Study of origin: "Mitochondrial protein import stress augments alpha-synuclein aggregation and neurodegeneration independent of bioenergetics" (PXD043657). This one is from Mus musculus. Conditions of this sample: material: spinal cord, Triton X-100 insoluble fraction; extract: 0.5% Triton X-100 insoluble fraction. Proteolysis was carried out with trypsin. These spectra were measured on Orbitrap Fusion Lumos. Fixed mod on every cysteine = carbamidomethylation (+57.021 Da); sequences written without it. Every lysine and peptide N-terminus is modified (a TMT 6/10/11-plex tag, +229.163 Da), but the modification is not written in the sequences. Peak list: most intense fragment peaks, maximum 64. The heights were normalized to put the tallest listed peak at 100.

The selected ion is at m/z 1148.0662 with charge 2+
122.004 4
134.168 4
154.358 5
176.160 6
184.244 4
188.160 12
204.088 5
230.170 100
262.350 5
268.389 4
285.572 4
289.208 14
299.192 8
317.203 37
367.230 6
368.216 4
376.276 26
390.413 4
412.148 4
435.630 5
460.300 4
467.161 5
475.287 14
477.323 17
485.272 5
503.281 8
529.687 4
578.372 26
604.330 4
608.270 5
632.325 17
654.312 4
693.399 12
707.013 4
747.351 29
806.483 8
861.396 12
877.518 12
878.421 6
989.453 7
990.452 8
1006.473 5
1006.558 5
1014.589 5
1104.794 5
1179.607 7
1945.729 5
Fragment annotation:
230.170: tag ion
317.203: b1
747.351: b4
578.372: y3
376.276: y1
477.323: y2
632.325: b3
289.208: a1
475.287: a2
877.518: y6
861.396: b5
693.399: y4
503.281: b2
990.452: b6 isotope
806.483: y5
989.453: b6
1006.558: y7
485.272: b2-H2O
460.300: y2-NH3
604.330: a3
Best candidate: SWEDNQQGDEALDTTK
Confidence in the match: near certain
Elemental formula: C91[13C]8H153N23[15N]2O37
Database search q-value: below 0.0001
Protein: Testican-2 (Spock2, Q9ER58)
Neutral mass: 2294.118 Da
Residues the ladder does not order: Q7-D9